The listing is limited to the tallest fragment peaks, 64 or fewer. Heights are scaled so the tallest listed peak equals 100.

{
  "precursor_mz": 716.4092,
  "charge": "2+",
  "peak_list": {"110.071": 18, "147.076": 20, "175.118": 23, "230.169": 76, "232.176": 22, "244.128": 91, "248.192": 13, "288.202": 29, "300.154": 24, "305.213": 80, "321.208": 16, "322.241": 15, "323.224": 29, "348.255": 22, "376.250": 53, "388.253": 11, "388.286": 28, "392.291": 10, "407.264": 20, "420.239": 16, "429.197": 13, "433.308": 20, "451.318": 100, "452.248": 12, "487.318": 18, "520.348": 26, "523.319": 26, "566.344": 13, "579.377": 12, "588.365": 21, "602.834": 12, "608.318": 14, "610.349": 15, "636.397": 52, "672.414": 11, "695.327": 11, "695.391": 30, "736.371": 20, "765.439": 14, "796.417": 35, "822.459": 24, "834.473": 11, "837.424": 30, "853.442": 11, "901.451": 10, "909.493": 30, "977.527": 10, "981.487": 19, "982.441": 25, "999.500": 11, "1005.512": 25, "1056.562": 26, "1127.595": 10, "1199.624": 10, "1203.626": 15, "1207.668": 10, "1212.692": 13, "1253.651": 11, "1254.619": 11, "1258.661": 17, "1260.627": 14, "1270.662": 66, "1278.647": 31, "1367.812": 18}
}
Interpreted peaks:
- y1 +K(+304.21), 451.318
- y2 +Q, 579.377
- y3 +G, 636.397
- y4 +E, 765.439
- y5 +G, 822.459
- y6 +S, 909.493
- y7 +F, 1056.562
- b1 +(+304.21)-A, 376.250
- b2 +F, 523.319
- b3 +S, 610.349
- b5 +GE, 796.417
- b6 +G, 853.442
- b7 +Q, 981.487
- y1-H2O, 433.308
- a1, 348.255
- tag ion, 305.213
Best hit: (+304.21)-AFSGEGQK(+304.21)
Estimated probability: 0.99
PTMs: a TMTpro tag on the N-terminus and a TMTpro tag on K8; Formula: C51[13C]14H104N12[15N]4O19; Error: +1.7 ppm; Backbone bonds with an ion: 7 of 7; Source protein: UBX domain-containing protein 2B (Ubxn2b, Q0KL01); Position in protein: 214-221; Protein's organism: Mus musculus; Precursor neutral mass: 1430.804 Da; Stretches of unproven order: none

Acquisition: Biological source: Mus musculus. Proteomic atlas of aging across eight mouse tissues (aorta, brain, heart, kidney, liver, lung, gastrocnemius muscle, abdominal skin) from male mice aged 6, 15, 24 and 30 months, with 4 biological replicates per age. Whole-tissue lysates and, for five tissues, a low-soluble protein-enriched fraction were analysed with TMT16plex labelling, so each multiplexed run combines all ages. Experimental condition: strain: C57BL/6J; genotype: wild type; mixed in run: ages 6, 15, 24 and 30 months. Cleaved with trypsin. Instrument: Orbitrap Fusion Lumos.